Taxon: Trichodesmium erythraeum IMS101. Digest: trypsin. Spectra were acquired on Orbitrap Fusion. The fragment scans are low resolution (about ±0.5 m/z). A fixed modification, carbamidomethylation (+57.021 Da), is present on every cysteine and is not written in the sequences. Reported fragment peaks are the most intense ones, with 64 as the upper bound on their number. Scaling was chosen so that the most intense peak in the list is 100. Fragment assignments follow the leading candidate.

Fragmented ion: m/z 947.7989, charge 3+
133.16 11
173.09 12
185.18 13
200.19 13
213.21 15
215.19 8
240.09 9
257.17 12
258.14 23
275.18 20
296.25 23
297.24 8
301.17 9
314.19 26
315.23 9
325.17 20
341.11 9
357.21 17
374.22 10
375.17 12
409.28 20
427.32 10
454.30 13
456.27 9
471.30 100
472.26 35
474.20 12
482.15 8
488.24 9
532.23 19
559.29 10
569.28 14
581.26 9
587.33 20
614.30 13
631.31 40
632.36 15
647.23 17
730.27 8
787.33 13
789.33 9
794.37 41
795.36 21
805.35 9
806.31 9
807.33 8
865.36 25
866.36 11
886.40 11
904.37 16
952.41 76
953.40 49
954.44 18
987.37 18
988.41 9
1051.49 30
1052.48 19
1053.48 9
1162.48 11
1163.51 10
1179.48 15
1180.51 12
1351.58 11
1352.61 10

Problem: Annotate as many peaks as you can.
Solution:
275.18	y2
374.22	y3
471.30	y4
631.31	y5
794.37	y6
865.36	y7
952.41	y8
1051.49	y9
1179.48	y10
1351.58	y12
805.35	y15^2
213.21	b2
314.19	b3
427.32	b4
587.33	b5
257.17	y2-18
258.14	y2-17
357.21	y3-17
454.30	y4-17
614.30	y5-17
296.25	b3-18
409.28	b4-18
569.28	b5-18
787.33	b15-18^2
185.18	a2
559.29	a5
472.26	y4 iso1
632.36	y5 iso1
795.36	y6 iso1
866.36	y7 iso1
953.40	y8 iso1
1052.48	y9 iso1
1180.51	y10 iso1
1352.61	y12 iso1

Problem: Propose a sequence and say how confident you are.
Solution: VITLCPTFGEDTGVTAQVSAYCPVQK
Confidence in the match: 0.99

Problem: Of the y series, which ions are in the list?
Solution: y2, y3, y4, y5, y6, y7, y8, y9, y10, y12 and y15.